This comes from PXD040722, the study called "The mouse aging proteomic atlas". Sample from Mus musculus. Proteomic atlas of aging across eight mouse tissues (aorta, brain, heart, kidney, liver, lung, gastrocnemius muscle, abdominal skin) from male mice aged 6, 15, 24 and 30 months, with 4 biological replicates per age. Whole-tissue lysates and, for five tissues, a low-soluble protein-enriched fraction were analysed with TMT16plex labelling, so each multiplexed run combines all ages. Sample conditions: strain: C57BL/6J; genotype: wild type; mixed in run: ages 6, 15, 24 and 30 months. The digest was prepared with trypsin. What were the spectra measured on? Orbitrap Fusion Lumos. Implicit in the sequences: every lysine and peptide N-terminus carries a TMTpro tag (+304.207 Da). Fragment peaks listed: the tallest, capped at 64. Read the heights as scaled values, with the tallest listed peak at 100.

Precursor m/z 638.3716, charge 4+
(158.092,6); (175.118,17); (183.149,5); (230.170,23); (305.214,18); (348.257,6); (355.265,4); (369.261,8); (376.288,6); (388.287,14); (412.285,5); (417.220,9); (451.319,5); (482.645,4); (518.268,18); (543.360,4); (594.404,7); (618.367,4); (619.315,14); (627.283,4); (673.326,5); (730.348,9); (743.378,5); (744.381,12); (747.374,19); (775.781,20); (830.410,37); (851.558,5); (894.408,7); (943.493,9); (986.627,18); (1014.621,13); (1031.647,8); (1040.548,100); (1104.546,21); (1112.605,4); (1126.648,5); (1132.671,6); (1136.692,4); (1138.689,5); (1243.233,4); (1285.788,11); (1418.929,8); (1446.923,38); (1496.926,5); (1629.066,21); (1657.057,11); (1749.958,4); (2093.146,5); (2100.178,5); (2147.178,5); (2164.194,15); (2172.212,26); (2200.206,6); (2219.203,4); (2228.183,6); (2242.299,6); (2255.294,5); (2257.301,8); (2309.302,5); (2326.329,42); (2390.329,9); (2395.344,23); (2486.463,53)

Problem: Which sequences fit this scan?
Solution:
- KNYKPIM[Oxidation]QTTGNAR [99%]

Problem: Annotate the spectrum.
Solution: 158.092 [y1-NH3+], 175.118 [y1+], 305.214 [intact tag], 369.261 [b1++], 417.220 [y4+], 518.268 [y5+], 619.315 [y6+], 730.348 [y7-NH3+], 747.374 [y7+], 830.410 [y8-CH4SO+], 851.558 [b2+], 894.408 [y8+], 943.493 [y9-CH4SO+], 986.627 [a3+], 1014.621 [b3+], 1040.548 [y10-CH4SO+], 1104.546 [y10+], 1418.929 [a4+], 1446.923 [b4+], 1629.066 [a6+], 1657.057 [b6+], 1749.958 [y13-CH4SO+]

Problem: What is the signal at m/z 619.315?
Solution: For m/z 619.315, the assignment is y6+: the last 6 residues (TTGNAR), charge 1+.